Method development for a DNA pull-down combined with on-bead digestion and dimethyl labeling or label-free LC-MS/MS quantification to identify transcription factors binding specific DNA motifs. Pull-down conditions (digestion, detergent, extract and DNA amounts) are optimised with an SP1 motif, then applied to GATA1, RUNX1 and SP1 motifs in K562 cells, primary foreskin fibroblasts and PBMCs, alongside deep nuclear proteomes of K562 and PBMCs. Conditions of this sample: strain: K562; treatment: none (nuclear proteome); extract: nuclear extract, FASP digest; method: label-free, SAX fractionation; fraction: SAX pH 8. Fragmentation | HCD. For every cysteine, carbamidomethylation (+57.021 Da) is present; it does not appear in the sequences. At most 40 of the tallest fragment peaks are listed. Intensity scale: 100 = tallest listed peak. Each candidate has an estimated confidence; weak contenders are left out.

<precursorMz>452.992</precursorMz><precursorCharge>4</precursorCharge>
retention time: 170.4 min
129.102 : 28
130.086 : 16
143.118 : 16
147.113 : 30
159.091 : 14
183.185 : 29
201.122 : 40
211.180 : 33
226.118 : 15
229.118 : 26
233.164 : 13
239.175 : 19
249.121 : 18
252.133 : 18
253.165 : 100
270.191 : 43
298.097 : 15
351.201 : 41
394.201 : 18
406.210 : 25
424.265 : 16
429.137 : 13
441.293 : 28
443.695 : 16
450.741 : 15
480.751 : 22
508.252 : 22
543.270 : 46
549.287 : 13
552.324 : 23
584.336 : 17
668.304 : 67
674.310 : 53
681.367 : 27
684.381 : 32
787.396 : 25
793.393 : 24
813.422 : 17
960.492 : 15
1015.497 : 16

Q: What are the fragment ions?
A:
m/z 129.102: y1-H2O
m/z 130.086: y1-NH3
m/z 147.113: y1
m/z 201.122: int ID-CO
m/z 229.118: int ID
m/z 253.165: b2-NH3
m/z 270.191: b2
m/z 298.097: int HC
m/z 394.201: y6 2+
m/z 406.210: y3
m/z 424.265: b4
m/z 429.137: int MHC
m/z 450.741: y7 2+
m/z 508.252: y8 2+
m/z 543.270: y4
m/z 552.324: b5
m/z 674.310: y5
m/z 681.367: b6
m/z 787.396: y6
m/z 1015.497: y8

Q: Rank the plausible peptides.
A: LRPGQEIDLLMHCVK
Conf.: 0.99

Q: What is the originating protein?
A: DNA-directed RNA polymerases I and III subunit RPAC1 (POLR1C, O15160), residues 202 to 216.

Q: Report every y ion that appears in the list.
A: y1, y3, y4, y5, y6, y7 and y8.

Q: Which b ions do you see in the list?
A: b2, b4, b5 and b6.